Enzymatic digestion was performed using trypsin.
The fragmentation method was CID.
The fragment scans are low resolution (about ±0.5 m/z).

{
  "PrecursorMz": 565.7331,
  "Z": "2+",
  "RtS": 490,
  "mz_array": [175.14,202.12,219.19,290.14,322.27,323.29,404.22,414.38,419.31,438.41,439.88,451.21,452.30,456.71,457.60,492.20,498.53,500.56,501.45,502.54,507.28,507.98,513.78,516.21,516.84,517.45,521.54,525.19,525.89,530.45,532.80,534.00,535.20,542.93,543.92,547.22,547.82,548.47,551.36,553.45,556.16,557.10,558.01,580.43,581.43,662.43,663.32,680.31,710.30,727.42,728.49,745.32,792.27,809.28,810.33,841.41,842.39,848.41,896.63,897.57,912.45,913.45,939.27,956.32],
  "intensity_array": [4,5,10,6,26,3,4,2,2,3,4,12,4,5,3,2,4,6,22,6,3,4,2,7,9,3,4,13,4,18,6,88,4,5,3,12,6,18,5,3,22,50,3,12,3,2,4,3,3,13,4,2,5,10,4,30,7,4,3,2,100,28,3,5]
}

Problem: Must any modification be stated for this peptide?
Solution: Yes. To report: oxidation on M2 and oxidation on M5.

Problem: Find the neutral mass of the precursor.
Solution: It is 1129.452 Da, since (m/z − 1.00728) × 2 gives that value.

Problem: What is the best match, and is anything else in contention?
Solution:
1. AM(+15.99)ANM(+15.99)EEFR (confidence 99%)

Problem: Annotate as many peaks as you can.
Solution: 175.14 y1, 219.19 b2, 290.14 b3, 322.27 y2, 404.22 b4, 451.21 y3, 452.30 y3 13C, 530.45 y8^2, 551.36 b5, 557.10 precursor-18^2, 580.43 y4, 581.43 y4 13C, 662.43 b6-18, 663.32 b6-17, 680.31 b6, 710.30 y5-17, 727.42 y5, 728.49 y5 13C, 792.27 b7-17, 809.28 b7, 810.33 b7 13C, 841.41 y6, 842.39 y6 13C, 912.45 y7, 913.45 y7 13C, 956.32 b8

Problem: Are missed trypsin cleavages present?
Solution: No missed sites.

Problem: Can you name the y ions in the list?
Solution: y1, y2, y3, y4, y5, y6, y7 and y8.

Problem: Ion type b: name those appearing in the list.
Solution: b2, b3, b4, b5, b6, b7 and b8.